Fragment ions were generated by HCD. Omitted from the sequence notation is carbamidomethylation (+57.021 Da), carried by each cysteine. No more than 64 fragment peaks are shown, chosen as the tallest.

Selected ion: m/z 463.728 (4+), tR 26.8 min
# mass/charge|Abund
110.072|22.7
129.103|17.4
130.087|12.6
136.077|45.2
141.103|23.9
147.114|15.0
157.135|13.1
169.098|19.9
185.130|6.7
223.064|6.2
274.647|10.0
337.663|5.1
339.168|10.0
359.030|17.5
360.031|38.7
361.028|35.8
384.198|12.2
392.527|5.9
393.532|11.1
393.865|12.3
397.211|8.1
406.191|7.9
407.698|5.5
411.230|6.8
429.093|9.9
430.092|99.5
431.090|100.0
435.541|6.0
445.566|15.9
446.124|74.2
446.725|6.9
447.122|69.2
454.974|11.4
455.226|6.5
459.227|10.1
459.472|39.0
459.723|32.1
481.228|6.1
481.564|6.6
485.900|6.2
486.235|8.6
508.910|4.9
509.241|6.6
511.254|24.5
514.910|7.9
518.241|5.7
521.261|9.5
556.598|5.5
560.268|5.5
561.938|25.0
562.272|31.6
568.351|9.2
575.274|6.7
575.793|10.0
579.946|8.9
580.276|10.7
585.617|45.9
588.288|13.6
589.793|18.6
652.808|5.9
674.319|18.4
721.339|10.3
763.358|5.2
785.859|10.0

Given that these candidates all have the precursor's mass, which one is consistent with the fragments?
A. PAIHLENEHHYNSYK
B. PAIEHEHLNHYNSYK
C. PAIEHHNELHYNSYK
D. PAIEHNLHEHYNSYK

B
A count of matched b and y ions gives 15 for A, 25 for B, 21 for C and 21 for D.

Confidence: 99%
Assignments: 147.114 y1, 397.211 y3, 511.254 y4, 674.319 y5, 337.663 y5(2+), 406.191 y6(2+), 588.288 y9(2+), 392.527 y9(3+), 652.808 y10(2+), 435.541 y10(3+), 721.339 y11(2+), 481.228 y11(3+), 785.859 y12(2+), 561.938 y13(3+), 585.617 y14(3+), 169.098 b2, 411.230 b4, 274.647 b5(2+), 339.168 b6(2+), 407.698 b7(2+), 521.261 b9(2+), 589.793 b10(2+), 393.532 b10(3+), 485.900 b12(3+), 514.910 b13(3+), 129.103 y1-18, 130.087 y1-17, 141.103 a2, 459.227 precursor-18(4+), 459.472 precursor-17(4+), 157.135 int(AI-28), 185.130 int(AI), 509.241 int(IEHE), 110.072 immonium H, 136.077 immonium Y, 393.865 b10(3+) M+1, 459.723 precursor-17(4+) M+1, 481.564 y11(3+) M+1, 486.235 b12(3+) M+1, 562.272 y13(3+) M+1